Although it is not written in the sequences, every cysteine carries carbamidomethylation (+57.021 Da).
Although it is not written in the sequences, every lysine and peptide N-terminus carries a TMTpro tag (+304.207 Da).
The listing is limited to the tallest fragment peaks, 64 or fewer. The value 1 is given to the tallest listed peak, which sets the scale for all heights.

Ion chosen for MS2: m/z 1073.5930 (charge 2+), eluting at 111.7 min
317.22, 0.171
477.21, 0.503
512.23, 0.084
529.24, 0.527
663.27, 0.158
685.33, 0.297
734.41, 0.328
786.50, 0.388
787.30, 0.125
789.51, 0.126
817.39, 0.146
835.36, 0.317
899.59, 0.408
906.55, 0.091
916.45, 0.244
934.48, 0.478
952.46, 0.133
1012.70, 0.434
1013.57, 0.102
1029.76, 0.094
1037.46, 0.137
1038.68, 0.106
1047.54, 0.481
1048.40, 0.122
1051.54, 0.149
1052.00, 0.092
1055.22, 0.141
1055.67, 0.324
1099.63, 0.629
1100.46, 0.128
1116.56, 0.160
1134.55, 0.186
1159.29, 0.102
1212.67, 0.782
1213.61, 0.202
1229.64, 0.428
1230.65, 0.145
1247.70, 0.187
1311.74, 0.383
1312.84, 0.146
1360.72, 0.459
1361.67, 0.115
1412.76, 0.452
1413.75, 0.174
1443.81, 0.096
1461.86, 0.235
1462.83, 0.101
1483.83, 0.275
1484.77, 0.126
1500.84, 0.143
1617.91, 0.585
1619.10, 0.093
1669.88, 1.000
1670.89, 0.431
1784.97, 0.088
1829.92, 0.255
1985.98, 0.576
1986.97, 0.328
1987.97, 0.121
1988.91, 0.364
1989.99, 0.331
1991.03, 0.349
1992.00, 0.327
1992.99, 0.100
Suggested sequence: GDWATVLSLLTGVPDAAR
Conf.: 0.99
Molecular formula: C90[13C]7H157N23[15N]2O29
Monoisotopic mass: 2145.1755 Da
Matched intensity: 77%
From protein: CHAT domain-containing protein (KY5_6297c, A0A291QIP4)
Measured neutral mass: 2145.171 Da
Order not fixed by the main ion series: G12-V13, P14-D15, A16-R18
Ions assigned: 317.22 [y3] | 477.21 [b2] | 512.23 [y5-NH3] | 529.24 [y5] | 663.27 [b3] | 685.33 [y7] | 734.41 [b4] | 786.50 [y8] | 817.39 [b5-H2O] | 835.36 [b5] | 899.59 [y9] | 906.55 [a6] | 916.45 [b6-H2O] | 934.48 [b6] | 1012.70 [y10] | 1013.57 [y10 isotope] | 1047.54 [b7] | 1048.40 [b7 isotope] | 1099.63 [y11] | 1100.46 [y11 isotope] | 1116.56 [b8-H2O] | 1134.55 [b8] | 1212.67 [y12] | 1213.61 [y12 isotope] | 1229.64 [b9-H2O] | 1230.65 [b9-H2O isotope] | 1247.70 [b9] | 1311.74 [y13] | 1312.84 [y13 isotope] | 1360.72 [b10] | 1361.67 [b10 isotope] | 1412.76 [y14] | 1413.75 [y14 isotope] | 1443.81 [b11-H2O] | 1461.86 [b11] | 1462.83 [b11 isotope] | 1483.83 [y15] | 1484.77 [y15 isotope] | 1500.84 [b12-H2O] | 1617.91 [b13] | 1619.10 [b13 isotope] | 1669.88 [y16] | 1670.89 [y16 isotope] | 1784.97 [y17] | 1829.92 [b15]

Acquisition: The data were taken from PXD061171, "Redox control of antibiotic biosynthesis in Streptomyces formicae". Source organism: Streptomyces formicae. Digestion of the proteins employed trypsin. Measured on Orbitrap Eclipse (CID). Fragment m/z values are accurate only to about 0.5.